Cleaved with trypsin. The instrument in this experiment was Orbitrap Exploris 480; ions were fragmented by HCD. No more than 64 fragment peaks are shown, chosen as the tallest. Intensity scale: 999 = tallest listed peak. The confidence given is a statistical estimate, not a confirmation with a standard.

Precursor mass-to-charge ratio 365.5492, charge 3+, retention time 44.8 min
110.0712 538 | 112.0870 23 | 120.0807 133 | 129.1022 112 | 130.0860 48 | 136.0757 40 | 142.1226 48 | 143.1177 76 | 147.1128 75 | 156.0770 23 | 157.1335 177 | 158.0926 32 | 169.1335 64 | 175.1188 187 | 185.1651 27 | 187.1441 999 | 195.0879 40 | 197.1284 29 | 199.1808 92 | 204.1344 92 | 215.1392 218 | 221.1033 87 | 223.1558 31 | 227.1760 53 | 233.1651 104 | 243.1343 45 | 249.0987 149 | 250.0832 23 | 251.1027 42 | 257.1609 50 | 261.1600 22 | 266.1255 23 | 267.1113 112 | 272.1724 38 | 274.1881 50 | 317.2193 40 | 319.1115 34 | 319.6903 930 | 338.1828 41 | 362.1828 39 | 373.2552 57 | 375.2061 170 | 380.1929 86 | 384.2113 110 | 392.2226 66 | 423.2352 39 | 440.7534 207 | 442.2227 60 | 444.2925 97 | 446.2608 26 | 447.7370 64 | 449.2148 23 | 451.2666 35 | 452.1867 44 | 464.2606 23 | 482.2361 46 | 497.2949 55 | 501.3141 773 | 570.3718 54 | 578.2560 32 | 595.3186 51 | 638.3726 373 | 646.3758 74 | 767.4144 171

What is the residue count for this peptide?
Peptide length = 10 residues.

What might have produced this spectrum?
* TLLEHGAVVR, very strong, 99%

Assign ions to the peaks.
m/z 175.12: y1 +R
m/z 274.19: y2 +V
m/z 373.26: y3 +V
m/z 444.29: y4 +A
m/z 501.31: y5 +G
m/z 638.37: y6 +H
m/z 319.69: y6 2+
m/z 767.41: y7 +E
m/z 384.21: y7 2+
m/z 440.75: y8 2+ +L
m/z 497.29: y9 2+ +L
m/z 215.14: b2 +TL
m/z 158.09: y1-NH3
m/z 257.16: y2-NH3
m/z 375.21: y7-H2O 2+
m/z 197.13: b2-H2O
m/z 187.14: a2
m/z 195.09: HG internal
m/z 199.18: LL-CO internal
m/z 227.18: LL internal
m/z 243.13: LE internal
m/z 266.13: HGA internal
m/z 362.18: LEH-H2O internal
m/z 380.19: LEH internal
m/z 110.07: imm(H)
m/z 112.09: imm(R-NH3)

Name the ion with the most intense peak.
The ion observed at m/z 187.1441 is a2. It represents the first 2 residues (TL), charge 1+, minus CO.

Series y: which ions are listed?
y1, y2, y3, y4, y5, y6, y7, y8 and y9.

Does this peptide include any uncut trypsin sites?
No site was missed.

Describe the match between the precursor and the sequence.
The error is +1.3 ppm, given a calculated m/z of 365.5487.